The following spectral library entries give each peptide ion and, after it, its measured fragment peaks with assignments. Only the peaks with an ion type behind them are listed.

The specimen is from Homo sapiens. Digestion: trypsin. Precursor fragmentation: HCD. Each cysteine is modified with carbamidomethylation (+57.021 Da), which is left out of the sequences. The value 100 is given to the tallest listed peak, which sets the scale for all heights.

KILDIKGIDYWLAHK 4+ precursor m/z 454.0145
110.071 7 imm. H
129.102 67 y1-H2O
136.076 38 imm. Y
143.118 20 internal GI-CO
147.112 8 y1
159.092 100 imm. W
171.112 5 internal GI
209.103 22 internal AH
225.158 8 b2-NH3
234.649 8 y4++
242.187 9 b2
266.163 8 y2-H2O
284.172 27 y2
322.187 13 internal LAH
327.689 8 y5++
355.208 61 y3
409.221 12 y6++
410.893 5 y10+++
448.587 53 y11+++
449.757 20 parent-NH3++++
450.009 18 parent-NH3++++ isotope
468.293 89 y4
470.297 47 b4
490.292 8 b9-NH3++
498.808 34 b9++
524.628 8 y13+++
551.787 34 y9++
580.341 27 b10++
583.385 13 b5
615.835 25 y10++
654.372 31 y5
673.382 8 b11++
729.893 6 y12++
817.435 7 y6
How sure: firm

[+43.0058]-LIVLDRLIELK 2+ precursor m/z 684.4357
129.102 80 a1
130.086 31 y1-NH3
147.113 61 y1
157.097 61 b1
185.165 8 internal IV-CO
199.181 18 internal LI-CO
213.160 4 internal IV
215.139 5 internal IE-CO
227.176 11 internal LI
242.186 16 a2
243.134 4 internal IE
260.197 57 y2
270.181 74 b2
369.250 20 b3
371.229 23 y3-H2O
386.258 5 y6++
389.240 13 y3
500.314 4 y8++
502.324 7 y4
512.319 6 internal RLIE
549.847 14 y9++
606.390 12 y10++
675.922 10 parent-NH3++
753.461 16 b6
771.509 19 y6
838.551 5 a7
849.523 4 b7-NH3
866.546 17 b7
869.508 4 y7-NH3
886.536 28 y7
951.635 13 a8
962.606 4 b8-NH3
979.630 17 b8
981.610 8 y8-H2O
982.596 9 y8-NH3
999.620 77 y8
1080.677 27 y9-H2O
1091.646 24 b9-NH3
1098.688 100 y9
1108.673 76 b9
1193.763 9 y10-H2O
1204.731 4 b10-NH3
1211.772 22 y10
1221.756 13 b10
How sure: firm

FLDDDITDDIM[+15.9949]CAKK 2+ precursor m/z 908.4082
120.081 100 imm. F
129.102 14 y1-H2O
130.086 3 y1-NH3
147.113 3 y1
200.139 4 internal AK
201.123 9 internal LD-CO
229.119 10 internal LD
231.062 10 internal DD
232.076 3 internal CA
233.165 94 a2
261.161 31 b2
275.208 9 y2
308.075 5 internal M[+15.9949]C
332.108 6 internal TDD
344.146 12 internal LDD
346.089 33 internal DDD
346.245 6 y3
360.170 4 internal CAK
376.188 16 b3
379.112 5 internal M[+15.9949]CA
445.194 5 internal DDIT
459.173 25 internal LDDD
491.218 7 b4
506.277 21 y4
588.227 4 b5-H2O
589.313 16 y5-CH4SO
606.242 17 b5
653.314 12 y5
702.397 13 y6-CH4SO
766.395 10 y6
817.424 12 y7-CH4SO
881.420 10 y7
932.452 13 y8-CH4SO
996.451 12 y8
1033.500 42 y9-CH4SO
1079.493 4 y9-H2O
1097.498 34 y9
1146.583 10 y10-CH4SO
1210.589 7 y10
1261.609 9 y11-CH4SO
1325.599 3 y11
1376.638 8 y12-CH4SO
1440.646 3 y12
1491.665 17 y13-CH4SO
1555.667 6 y13
How sure: firm

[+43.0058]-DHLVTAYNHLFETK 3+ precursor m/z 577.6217
147.113 31 y1
223.155 11 internal HL-CO
230.149 13 y2-H2O
248.160 60 y2
249.123 61 internal FE-CO
251.150 18 internal HL
277.118 23 internal FE
278.088 9 b2-H2O
296.099 100 b2
359.196 9 y3-H2O
387.711 11 y6++
391.171 8 b3-H2O
409.183 50 b3
508.252 29 b4
524.272 32 y4
524.943 10 y13+++
526.263 12 y8++
547.754 17 b9++
571.948 9 parent-NH3+++
591.290 21 b5-H2O
604.296 11 b10++
609.297 11 b5
612.305 18 y10++
637.355 30 y5
661.842 14 y11++
662.330 27 b6-H2O
680.336 11 b6
718.383 9 y12++
774.414 22 y6
843.403 8 b7
888.458 18 y7
957.443 17 b8
1051.522 13 y8
1122.558 9 y9
1223.608 12 y10
How sure: firm